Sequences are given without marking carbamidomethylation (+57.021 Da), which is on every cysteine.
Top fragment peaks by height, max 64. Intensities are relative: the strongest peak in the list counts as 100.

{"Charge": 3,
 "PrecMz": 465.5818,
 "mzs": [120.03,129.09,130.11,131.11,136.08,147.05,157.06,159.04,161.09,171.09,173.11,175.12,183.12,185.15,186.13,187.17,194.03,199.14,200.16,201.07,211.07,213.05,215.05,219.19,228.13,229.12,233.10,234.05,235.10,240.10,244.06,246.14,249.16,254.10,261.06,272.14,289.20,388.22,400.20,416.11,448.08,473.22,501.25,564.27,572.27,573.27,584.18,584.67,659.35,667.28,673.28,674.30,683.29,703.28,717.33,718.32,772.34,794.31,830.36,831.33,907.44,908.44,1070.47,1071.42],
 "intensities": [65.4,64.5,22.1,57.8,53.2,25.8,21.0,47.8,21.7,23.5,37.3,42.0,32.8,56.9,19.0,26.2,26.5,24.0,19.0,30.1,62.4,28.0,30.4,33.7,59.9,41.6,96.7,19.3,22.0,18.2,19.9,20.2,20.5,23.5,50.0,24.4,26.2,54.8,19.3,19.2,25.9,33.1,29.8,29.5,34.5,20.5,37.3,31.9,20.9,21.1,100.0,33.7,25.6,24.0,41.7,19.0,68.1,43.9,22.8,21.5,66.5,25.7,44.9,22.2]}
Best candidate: VQPYLDDFQK(me)K
Probability: 0.90
Next best: n/a
Mods: methylation on K10
Molecular formula: C65H99N15O19
Calculated monoisotopic mass: 1393.7242 Da
Intensity explained: 28%
From protein: Apolipoprotein A-I (APOA1, P02647)
Position in protein: 121-131
Neutral mass: 1393.724 Da
Annotation: y1 (147.05), y2 (289.20), y4 (564.27), y6 (794.31), y7 (907.44), y8 (1070.47), y9^2+ (584.18), b2 (228.13), b7^2+ (416.11), y1-H2O (129.09), y2-NH3 (272.14), y3-NH3 (400.20), imm. F (120.03), imm. Y (136.08), y7 iso1 (908.44), y8 iso1 (1071.42)

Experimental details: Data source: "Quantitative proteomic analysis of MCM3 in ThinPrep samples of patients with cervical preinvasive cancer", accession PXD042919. Derived from Homo sapiens. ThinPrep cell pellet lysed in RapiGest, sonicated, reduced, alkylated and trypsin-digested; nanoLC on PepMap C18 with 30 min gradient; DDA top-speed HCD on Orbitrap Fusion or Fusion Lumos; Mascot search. The sample: material: cervical cytology cells (ThinPrep liquid-based sample); method: Orbitrap Fusion Lumos, DDA. Digestion of the proteins employed trypsin. Low-resolution MS/MS; allow 0.5 m/z on fragment masses.